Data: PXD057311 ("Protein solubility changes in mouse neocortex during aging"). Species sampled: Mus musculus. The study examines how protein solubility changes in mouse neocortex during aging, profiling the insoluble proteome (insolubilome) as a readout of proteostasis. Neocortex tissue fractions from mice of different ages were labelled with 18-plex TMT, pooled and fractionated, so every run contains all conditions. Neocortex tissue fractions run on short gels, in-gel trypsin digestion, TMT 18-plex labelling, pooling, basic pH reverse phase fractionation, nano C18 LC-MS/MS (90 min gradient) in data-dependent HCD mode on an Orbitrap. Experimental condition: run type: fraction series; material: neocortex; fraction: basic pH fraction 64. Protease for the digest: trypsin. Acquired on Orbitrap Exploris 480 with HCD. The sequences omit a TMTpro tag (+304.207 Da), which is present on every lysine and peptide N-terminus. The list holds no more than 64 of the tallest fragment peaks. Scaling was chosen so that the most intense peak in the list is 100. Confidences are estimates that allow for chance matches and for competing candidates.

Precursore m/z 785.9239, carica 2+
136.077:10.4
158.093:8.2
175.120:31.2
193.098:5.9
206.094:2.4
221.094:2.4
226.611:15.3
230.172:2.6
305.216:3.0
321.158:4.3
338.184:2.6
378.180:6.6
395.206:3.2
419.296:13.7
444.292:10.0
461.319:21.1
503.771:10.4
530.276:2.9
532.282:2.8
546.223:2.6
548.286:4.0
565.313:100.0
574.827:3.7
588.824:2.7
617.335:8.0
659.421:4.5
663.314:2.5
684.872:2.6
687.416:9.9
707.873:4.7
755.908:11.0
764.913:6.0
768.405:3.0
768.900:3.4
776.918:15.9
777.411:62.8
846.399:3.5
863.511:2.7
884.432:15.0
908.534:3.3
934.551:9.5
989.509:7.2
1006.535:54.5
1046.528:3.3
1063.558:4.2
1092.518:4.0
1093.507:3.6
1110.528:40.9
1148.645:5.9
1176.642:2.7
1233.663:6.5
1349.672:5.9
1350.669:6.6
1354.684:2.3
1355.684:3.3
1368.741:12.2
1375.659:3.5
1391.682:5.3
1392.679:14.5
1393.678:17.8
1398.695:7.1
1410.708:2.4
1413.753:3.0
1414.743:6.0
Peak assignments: Imm-Y = 136.077 | y1-NH3 = 158.093 | y1 = 175.120 | internal GY-CO = 193.098 | internal GY = 221.094 | cleaved tag = 305.216 | y2-NH3 = 321.158 | y2 = 338.184 | y3-NH3 = 378.180 | y3 = 395.206 | b1 = 461.319 | b6(2+) = 503.771 | b7(2+) = 532.282 | internal PEGFD = 546.223 | y5-NH3 = 548.286 | y5 = 565.313 | b8(2+) = 588.824 | b9(2+) = 617.335 | a3 = 659.421 | y6-NH3 = 663.314 | b3 = 687.416 | prec-H2O(2+) = 776.918 | prec-NH3(2+) = 777.411 | y8 = 884.432 | b6-NH3 = 989.509 | b6 = 1006.535 | b7-NH3 = 1046.528 | b7 = 1063.558 | y10-H2O = 1092.518 | y10-NH3 = 1093.507 | y10 = 1110.528 | a8 = 1148.645 | b8 = 1176.642 | b9 = 1233.663
Leading candidate: RPEGFDGLGYR
Estimated confidence: confident, 99%
PTMs: only the fixed ones; Calculated mass: 1569.8224 Da; Bond coverage: 7 of 10; Source protein: Mitochondrial outer membrane protein SLC25A46 (Slc25a46, Q9CQS4); Taxon: Mus musculus